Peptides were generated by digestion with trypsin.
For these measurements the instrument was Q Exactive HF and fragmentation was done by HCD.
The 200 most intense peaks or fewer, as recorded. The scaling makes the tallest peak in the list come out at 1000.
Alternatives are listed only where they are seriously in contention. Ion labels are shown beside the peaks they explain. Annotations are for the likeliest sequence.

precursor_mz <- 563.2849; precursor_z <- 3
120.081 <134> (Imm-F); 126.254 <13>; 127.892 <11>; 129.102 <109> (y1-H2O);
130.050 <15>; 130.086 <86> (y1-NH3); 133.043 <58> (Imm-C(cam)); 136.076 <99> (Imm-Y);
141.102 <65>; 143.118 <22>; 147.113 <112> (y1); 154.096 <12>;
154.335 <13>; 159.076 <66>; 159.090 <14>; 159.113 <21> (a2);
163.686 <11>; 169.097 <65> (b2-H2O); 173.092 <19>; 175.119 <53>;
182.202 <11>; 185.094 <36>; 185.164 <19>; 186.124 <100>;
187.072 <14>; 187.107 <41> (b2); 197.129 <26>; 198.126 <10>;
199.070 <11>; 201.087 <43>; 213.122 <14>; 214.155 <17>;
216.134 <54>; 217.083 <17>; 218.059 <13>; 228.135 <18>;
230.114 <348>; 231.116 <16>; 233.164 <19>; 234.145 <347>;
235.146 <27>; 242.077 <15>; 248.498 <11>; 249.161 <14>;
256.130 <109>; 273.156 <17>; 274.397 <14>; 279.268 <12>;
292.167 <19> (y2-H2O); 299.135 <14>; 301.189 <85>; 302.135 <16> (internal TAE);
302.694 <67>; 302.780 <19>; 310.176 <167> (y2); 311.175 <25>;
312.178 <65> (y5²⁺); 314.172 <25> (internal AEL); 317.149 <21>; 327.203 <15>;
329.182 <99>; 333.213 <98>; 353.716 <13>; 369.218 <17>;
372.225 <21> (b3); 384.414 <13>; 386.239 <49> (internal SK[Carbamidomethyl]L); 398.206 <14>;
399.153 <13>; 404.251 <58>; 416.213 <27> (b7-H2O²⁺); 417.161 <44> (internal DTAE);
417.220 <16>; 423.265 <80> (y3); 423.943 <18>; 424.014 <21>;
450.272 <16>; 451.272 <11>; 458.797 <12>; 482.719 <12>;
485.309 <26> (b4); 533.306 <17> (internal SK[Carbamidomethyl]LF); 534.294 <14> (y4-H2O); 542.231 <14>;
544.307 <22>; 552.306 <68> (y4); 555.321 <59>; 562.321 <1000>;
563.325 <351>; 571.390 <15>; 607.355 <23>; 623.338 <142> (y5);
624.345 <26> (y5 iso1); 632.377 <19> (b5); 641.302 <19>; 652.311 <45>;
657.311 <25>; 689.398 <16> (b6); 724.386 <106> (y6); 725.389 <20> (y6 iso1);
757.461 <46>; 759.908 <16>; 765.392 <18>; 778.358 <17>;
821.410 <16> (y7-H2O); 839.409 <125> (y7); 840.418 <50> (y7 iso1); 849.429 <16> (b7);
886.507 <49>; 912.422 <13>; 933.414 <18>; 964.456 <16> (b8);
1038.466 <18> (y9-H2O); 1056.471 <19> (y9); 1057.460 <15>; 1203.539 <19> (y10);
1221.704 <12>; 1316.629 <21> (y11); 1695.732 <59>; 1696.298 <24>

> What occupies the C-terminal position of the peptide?
Lysine, symbol K.

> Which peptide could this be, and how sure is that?
1) VSK[Carbamidomethyl]LFGC[Carbamidomethyl]DTAELYK (fairly high)

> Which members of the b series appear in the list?
b2, b3, b4, b5, b6, b7 and b8.

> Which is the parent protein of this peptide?
Myosin heavy chain, muscle (Mhc, P05661), residues 383 to 396 (shared; other genes: 2).

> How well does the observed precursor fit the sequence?
Theoretical m/z = 563.2835, thus error = +2.5 ppm.

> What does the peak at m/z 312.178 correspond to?
m/z 312.178 is due to y5²⁺, that is, the last 5 residues (AELYK), charge 2+.